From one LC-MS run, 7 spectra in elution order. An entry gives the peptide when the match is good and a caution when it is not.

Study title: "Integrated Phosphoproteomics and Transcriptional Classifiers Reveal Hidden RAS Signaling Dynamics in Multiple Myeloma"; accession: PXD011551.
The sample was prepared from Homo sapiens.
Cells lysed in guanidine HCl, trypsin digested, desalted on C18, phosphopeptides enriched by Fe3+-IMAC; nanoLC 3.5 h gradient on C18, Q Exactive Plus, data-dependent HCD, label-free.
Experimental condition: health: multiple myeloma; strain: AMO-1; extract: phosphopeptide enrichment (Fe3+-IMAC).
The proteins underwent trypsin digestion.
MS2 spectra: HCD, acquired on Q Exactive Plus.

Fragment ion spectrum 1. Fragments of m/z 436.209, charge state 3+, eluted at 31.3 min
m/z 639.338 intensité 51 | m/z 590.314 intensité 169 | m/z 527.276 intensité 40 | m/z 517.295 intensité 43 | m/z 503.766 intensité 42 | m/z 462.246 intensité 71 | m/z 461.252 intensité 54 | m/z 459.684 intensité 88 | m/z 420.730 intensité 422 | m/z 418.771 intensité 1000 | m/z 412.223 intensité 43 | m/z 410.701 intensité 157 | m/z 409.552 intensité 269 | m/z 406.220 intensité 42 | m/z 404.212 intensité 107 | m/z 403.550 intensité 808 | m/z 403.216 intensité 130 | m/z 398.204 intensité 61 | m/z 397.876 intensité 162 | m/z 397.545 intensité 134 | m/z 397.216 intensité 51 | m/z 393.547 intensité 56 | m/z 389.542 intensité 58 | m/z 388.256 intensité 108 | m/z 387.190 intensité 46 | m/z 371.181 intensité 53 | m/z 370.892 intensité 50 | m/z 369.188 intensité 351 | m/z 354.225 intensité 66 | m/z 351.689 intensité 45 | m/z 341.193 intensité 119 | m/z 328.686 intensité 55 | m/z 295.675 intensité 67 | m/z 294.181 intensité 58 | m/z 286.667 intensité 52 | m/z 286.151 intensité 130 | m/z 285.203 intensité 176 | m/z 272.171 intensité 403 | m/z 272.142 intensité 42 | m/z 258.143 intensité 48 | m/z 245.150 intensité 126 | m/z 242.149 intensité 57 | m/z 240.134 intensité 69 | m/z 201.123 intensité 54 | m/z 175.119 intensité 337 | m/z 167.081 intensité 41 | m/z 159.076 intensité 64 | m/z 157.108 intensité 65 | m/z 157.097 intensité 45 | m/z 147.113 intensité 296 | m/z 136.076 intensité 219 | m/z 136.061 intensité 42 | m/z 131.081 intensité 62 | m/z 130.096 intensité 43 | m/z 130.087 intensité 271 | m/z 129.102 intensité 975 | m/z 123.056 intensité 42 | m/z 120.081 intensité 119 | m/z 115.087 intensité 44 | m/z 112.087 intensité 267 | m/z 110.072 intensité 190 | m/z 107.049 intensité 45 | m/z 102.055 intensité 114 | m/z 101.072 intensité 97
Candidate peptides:
  RET[Phospho]PSPRPMR (confidence 0.98)
Elemental formula: C50H88N19O18PS
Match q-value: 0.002
What each peak is: 175.119 = y1+ | 403.216 = y3+ | 328.686 = y5++ | 420.730 = y7++ | 286.151 = b2+ | 157.108 = y1-H2O+ | 639.338 = y5-NH3+ | 462.246 = y8-H3PO4++ | 369.188 = b3-H3PO4+ | 403.550 = p-H3PO4+++ | 341.193 = internal SPR | 102.055 = imm. E | 112.087 = imm. R-NH3

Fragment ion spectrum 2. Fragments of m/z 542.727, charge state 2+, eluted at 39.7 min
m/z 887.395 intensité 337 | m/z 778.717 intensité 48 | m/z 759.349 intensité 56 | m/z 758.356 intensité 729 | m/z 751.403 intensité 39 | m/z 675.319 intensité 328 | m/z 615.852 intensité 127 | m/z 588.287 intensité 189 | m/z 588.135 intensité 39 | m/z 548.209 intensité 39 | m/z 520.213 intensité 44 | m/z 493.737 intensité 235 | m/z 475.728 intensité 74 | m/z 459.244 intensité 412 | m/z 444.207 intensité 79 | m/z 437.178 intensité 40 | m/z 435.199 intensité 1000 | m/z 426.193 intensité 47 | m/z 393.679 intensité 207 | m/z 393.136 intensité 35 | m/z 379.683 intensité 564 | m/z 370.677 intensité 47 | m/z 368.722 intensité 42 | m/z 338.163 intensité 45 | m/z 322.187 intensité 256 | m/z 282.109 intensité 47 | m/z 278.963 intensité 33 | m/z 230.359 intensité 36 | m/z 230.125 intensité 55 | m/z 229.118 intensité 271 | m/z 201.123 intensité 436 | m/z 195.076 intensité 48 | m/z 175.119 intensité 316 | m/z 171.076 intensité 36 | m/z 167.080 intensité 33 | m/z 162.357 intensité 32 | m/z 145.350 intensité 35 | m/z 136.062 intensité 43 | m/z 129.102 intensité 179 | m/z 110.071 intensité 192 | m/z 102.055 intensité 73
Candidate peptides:
  VET[Phospho]SEHFR (confidence 0.99)
Elemental formula: C43H66N13O18P
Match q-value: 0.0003
What each peak is: 175.119 = y1+ | 322.187 = y2+ | 459.244 = y3+ | 588.287 = y4+ | 675.319 = y5+ | 338.163 = y5++ | 229.118 = b2+ | 758.356 = y6-H3PO4+ | 379.683 = y6-H3PO4++ | 887.395 = y7-H3PO4+ | 444.207 = y7-H3PO4++ | 201.123 = a2+ | 493.737 = p-H3PO4++ | 102.055 = imm. E | 110.071 = imm. H

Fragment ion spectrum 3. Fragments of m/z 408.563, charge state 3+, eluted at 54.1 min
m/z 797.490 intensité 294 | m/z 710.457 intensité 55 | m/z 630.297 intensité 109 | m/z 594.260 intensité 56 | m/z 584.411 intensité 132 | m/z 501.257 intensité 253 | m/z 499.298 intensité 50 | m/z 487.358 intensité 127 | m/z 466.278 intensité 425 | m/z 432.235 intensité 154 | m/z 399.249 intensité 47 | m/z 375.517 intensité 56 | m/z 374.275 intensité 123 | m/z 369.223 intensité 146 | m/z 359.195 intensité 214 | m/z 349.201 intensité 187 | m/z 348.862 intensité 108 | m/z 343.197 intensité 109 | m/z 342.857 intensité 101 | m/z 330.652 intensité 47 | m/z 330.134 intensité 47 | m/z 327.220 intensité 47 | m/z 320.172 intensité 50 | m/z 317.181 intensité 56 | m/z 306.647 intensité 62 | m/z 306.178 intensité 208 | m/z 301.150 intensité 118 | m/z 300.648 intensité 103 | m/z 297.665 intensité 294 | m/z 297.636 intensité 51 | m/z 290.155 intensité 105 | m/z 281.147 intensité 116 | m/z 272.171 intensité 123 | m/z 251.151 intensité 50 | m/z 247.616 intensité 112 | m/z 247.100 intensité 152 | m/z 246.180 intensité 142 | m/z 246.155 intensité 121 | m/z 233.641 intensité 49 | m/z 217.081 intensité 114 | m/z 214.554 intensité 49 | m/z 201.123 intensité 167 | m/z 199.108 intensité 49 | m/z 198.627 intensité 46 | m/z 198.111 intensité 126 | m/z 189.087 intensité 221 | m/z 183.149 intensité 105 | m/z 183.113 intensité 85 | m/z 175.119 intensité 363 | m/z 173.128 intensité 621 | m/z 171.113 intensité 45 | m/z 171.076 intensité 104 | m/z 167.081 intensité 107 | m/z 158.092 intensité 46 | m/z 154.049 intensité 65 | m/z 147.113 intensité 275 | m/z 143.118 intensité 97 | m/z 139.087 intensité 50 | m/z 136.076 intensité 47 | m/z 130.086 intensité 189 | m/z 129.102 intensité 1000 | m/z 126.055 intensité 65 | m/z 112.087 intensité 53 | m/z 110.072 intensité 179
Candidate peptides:
  KSLSGS[Phospho]PLKVK (confidence 0.95)
Elemental formula: C51H95N14O18P
What each peak is: 147.113 = y1+ | 246.180 = y2+ | 374.275 = y3+ | 487.358 = y4+ | 584.411 = y5+ | 129.102 = y1-H2O+ | 130.086 = y1-NH3+ | 327.220 = y6-H3PO4++ | 710.457 = y7-H3PO4+ | 797.490 = y8-H3PO4+ | 399.249 = y8-H3PO4++ | 199.108 = b2-NH3+ | 320.172 = b7-H3PO4++

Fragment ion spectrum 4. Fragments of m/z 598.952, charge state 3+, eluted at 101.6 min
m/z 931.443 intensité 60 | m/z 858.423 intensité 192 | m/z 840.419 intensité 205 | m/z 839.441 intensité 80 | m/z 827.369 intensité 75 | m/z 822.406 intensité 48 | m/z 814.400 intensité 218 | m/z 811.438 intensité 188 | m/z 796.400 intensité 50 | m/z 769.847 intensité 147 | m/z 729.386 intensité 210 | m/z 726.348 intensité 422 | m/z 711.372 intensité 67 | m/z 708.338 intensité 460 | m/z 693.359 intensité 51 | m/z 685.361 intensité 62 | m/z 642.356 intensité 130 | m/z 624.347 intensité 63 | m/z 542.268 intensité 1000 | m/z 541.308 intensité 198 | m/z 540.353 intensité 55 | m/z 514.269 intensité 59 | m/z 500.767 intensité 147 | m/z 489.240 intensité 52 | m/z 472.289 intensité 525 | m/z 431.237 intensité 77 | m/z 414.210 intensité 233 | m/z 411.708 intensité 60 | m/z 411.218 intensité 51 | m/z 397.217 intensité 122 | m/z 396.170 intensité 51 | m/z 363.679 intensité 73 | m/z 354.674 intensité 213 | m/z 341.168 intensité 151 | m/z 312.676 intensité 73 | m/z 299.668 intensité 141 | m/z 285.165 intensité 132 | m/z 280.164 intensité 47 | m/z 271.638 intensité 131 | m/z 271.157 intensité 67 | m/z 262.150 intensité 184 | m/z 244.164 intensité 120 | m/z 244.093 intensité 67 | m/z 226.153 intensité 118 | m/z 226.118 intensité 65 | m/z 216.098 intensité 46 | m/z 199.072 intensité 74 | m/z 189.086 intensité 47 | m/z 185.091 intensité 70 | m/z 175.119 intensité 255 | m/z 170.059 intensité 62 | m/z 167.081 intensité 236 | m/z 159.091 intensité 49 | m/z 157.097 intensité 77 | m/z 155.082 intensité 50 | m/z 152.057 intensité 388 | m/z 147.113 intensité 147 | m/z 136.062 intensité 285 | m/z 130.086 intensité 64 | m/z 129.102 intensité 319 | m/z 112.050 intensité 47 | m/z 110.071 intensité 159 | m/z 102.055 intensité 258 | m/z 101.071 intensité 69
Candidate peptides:
  RQEQPSIESTS[Phospho]PISR (confidence 0.98)
Elemental formula: C70H120N23O30P
What each peak is: 175.119 = y1+ | 262.150 = y2+ | 472.289 = y4+ | 827.369 = y7+ | 285.165 = b2+ | 414.210 = b3+ | 542.268 = b4+ | 271.638 = b4++ | 726.348 = b6+ | 363.679 = b6++ | 839.441 = b7+ | 541.308 = y5-H3PO4+ | 271.157 = y5-H3PO4++ | 642.356 = y6-H3PO4+ | 729.386 = y7-H3PO4+ | 858.423 = y8-H3PO4+ | 708.338 = b6-H2O+ | 354.674 = b6-H2O++ | 822.406 = b7-NH3+ | 411.218 = b7-H2O++ | 411.708 = b7-NH3++ | 811.438 = a7+ | 157.097 = internal PS-CO | 167.081 = internal PS-H2O | 185.091 = internal PS | 189.086 = internal ST | 226.118 = internal QP | 101.071 = imm. Q | 102.055 = imm. E

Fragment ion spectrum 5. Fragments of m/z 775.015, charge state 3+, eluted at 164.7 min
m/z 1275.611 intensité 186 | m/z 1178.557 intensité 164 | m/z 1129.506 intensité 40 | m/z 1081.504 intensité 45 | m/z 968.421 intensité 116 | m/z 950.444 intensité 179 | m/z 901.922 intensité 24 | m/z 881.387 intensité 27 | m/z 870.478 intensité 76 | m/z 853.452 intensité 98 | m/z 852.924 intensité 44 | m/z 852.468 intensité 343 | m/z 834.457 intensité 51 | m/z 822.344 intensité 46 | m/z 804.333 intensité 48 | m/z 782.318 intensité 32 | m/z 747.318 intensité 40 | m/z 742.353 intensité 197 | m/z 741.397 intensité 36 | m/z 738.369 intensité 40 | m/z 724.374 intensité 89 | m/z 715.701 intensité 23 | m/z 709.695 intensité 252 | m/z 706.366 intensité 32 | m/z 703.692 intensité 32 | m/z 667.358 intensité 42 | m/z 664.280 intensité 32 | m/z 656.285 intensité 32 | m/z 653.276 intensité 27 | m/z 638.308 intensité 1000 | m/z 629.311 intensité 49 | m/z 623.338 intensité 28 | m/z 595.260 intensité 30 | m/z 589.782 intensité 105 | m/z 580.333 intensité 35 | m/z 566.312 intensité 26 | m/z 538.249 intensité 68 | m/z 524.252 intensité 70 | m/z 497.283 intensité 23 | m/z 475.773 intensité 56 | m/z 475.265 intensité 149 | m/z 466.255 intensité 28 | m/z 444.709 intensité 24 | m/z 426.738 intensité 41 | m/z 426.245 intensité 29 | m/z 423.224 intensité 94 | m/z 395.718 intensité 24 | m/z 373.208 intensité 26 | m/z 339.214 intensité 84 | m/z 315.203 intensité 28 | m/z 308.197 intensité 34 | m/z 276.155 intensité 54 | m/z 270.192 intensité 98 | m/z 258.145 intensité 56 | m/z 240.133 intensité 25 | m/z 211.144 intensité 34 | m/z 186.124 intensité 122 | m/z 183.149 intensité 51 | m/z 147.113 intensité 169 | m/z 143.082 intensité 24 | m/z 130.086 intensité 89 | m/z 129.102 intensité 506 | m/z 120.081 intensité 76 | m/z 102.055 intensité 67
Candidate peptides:
  RLS[Phospho]SAS[Phospho]TGKPPLSVEDDFEK (confidence 0.60)
  RLSS[Phospho]AS[Phospho]TGKPPLSVEDDFEK (confidence 0.20)
  RLS[Phospho]SAST[Phospho]GKPPLSVEDDFEK (confidence 0.10)
What each peak is (first sequence): 147.113 = y1+ | 276.155 = y2+ | 423.224 = y3+ | 538.249 = y4+ | 653.276 = y5+ | 782.318 = y6+ | 881.387 = y7+ | 968.421 = y8+ | 1081.504 = y9+ | 1178.557 = y10+ | 589.782 = y10++ | 1275.611 = y11+ | 638.308 = y11++ | 270.192 = b2+ | 595.260 = b5+ | 129.102 = y1-H2O+ | 130.086 = y1-NH3+ | 258.145 = y2-H2O+ | 339.214 = b3-H3PO4+ | 426.245 = b4-H3PO4+ | 497.283 = b5-H3PO4+ | 664.280 = b6-H3PO4+ | 822.344 = b8-H3PO4+ | 950.444 = b9-H3PO4+ | 524.252 = b10-H3PO4++ | 901.922 = b17-H3PO4++ | 742.353 = p-H3PO4+++ | 183.149 = internal PL-CO | 186.124 = internal GK | 211.144 = internal PL | 308.197 = internal PPL | 623.338 = internal PPLSVE | 102.055 = imm. E | 120.081 = imm. F

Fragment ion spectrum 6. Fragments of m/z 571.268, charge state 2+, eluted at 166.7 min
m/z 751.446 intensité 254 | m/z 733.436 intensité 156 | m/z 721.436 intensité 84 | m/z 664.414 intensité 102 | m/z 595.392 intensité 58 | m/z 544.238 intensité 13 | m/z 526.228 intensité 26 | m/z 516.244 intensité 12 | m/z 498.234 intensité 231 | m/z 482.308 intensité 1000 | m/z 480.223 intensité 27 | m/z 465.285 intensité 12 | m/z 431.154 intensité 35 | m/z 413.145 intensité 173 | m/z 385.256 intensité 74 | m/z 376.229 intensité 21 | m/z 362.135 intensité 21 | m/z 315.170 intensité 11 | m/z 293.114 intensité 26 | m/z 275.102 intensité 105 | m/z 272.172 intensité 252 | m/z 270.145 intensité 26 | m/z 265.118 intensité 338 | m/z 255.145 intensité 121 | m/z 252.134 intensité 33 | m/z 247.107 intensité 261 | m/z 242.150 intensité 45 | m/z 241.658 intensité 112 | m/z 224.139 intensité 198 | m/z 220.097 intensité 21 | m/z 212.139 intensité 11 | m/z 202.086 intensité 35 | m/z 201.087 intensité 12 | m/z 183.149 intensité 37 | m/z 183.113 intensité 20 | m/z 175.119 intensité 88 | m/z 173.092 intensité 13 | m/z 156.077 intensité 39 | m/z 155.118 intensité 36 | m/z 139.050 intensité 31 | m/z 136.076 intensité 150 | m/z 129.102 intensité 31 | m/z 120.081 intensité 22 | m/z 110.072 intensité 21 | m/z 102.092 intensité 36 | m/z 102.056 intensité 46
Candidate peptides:
  EYSS[Phospho]LPLPR (confidence 0.85)
  EYS[Phospho]SLPLPR (confidence 0.15)
Elemental formula: C48H77N12O18P
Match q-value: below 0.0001
What each peak is (first sequence): 175.119 = y1+ | 272.172 = y2+ | 385.256 = y3+ | 482.308 = y4+ | 241.658 = y4++ | 595.392 = y5+ | 293.114 = b2+ | 255.145 = y2-NH3+ | 465.285 = y4-NH3+ | 664.414 = y6-H3PO4+ | 751.446 = y7-H3PO4+ | 376.229 = y7-H3PO4++ | 498.234 = y8-NH3++ | 275.102 = b2-H2O+ | 362.135 = b3-H2O+ | 102.056 = a1+ | 265.118 = a2+ | 136.076 = imm. Y

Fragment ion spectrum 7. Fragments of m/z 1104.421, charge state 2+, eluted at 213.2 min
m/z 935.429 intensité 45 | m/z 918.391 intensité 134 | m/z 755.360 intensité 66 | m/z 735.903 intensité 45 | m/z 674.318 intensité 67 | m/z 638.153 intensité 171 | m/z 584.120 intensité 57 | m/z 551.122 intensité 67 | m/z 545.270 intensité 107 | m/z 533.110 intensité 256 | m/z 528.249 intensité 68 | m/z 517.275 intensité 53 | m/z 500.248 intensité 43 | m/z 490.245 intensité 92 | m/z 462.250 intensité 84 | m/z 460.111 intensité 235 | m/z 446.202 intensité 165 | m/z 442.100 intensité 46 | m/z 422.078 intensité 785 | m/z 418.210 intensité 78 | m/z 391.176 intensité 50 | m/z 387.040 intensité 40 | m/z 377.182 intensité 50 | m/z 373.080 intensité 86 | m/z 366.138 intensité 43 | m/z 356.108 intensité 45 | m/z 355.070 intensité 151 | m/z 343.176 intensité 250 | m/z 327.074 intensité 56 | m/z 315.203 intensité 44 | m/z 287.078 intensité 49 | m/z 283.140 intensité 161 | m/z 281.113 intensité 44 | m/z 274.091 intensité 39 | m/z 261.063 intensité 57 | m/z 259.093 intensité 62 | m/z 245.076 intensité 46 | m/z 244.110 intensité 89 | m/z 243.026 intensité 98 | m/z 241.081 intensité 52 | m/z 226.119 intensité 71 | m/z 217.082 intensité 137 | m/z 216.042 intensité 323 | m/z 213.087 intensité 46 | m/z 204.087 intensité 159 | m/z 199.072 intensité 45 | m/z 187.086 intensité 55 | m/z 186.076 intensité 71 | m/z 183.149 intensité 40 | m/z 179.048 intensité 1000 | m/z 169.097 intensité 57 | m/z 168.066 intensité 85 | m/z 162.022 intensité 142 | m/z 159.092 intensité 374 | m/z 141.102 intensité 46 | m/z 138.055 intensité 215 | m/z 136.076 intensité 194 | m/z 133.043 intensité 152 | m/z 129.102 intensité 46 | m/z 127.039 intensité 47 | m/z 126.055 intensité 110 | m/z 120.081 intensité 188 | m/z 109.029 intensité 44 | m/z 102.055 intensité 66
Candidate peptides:
  VGWFPANYVEEDYSEY[Phospho]C[Carbamidomethyl] (confidence 0.90)
Elemental formula: C98H127N20O35PS
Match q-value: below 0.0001
What each peak is: 179.048 = y1+ | 422.078 = y2+ | 551.122 = y3+ | 638.153 = y4+ | 343.176 = b3+ | 490.245 = b4+ | 533.110 = y3-H2O+ | 129.102 = a2+ | 462.250 = a4+ | 141.102 = internal PA-CO | 169.097 = internal PA | 199.072 = internal SE-H2O | 217.082 = internal SE | 241.081 = internal EE-H2O | 244.110 = internal GW | 245.076 = internal ED | 259.093 = internal EE | 283.140 = internal PAN | 355.070 = internal EY[Phospho]-H2O | 373.080 = internal EY[Phospho] | 377.182 = internal NYV | 391.176 = internal GWF | 442.100 = internal SEY[Phospho]-H2O | 446.202 = internal PANY | 460.111 = internal SEY[Phospho] | 545.270 = internal PANYV | 674.318 = internal PANYVE | 102.055 = imm. E | 120.081 = imm. F | 133.043 = imm. C(cam) | 136.076 = imm. Y | 159.092 = imm. W | 216.042 = imm. Y(ph)